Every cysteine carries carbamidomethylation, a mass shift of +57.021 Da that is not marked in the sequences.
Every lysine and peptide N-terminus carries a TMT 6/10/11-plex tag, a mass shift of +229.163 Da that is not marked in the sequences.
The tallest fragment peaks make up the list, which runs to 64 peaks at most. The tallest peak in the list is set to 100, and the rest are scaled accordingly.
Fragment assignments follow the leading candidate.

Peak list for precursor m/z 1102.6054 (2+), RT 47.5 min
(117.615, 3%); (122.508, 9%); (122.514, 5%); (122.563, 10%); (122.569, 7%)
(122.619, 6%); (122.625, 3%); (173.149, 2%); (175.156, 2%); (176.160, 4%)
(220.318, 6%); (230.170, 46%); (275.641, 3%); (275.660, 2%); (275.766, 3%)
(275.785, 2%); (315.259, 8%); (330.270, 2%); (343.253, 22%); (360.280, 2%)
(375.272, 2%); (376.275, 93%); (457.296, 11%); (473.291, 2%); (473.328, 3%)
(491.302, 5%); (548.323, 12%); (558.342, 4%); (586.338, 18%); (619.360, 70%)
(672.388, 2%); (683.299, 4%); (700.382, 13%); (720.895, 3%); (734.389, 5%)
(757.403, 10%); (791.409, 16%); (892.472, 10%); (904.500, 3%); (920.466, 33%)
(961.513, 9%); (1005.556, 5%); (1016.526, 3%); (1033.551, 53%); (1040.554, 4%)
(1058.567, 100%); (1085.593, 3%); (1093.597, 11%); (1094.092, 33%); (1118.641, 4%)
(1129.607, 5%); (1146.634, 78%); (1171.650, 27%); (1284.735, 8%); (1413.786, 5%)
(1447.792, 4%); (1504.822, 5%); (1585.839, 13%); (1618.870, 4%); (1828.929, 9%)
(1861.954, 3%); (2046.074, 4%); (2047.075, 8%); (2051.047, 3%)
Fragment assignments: {"y1 +K": 376.275, "y2 +D": 491.302, "y3 +G": 548.323, "y4 +A": 619.360, "y5 +D": 734.389, "y6 +G": 791.409, "y7 +L": 904.500, "y8 +G": 961.513, "y9 +P": 1058.567, "y10 +L": 1171.650, "y11 +I": 1284.735, "y12 +Y": 1447.792, "y13 +G": 1504.822, "y14 +N": 1618.870, "y16 +NE": 1861.954, "b1 +L": 343.253, "b2 +N": 457.296, "b3 +E": 586.338, "b4 +N": 700.382, "b5 +G": 757.403, "b6 +Y": 920.466, "b7 +I": 1033.551, "b8 +L": 1146.634, "b11 +PGL": 1413.786, "b13 +GD": 1585.839, "b16 +AGD": 1828.929, "y2-H2O": 473.291, "y9-H2O": 1040.554, "b7-NH3": 1016.526, "b8-NH3": 1129.607, "a1": 315.259, "a3": 558.342, "a4": 672.388, "a6": 892.472, "a7": 1005.556, "a8": 1118.641, "precursor-H2O(2+)": 1093.597, "precursor-NH3(2+)": 1094.092, "whole tag": 230.170}
ID: LNENGYILPGLGDAGDK (high, 99%)
Modified residues: only the fixed ones; Molecular formula: C92[13C]8H160N22[15N]2O31; Precursor error: +3.3 ppm; Bond coverage: 16 of 16; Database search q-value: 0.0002; Protein match: Uracil phosphoribosyltransferase (upp, A0A6P1ZEZ9); Location: 186-202; Taxon: Oceanidesulfovibrio marinus; Observed mass: 2203.196 Da

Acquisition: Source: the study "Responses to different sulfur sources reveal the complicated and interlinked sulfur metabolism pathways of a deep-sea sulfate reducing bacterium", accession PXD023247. Derived from Oceanidesulfovibrio marinus. Recorded for this sample: run type: fraction series; strain: CS1; material: cells. Enzyme: trypsin. Instrument = Q Exactive Plus; fragmentation = HCD.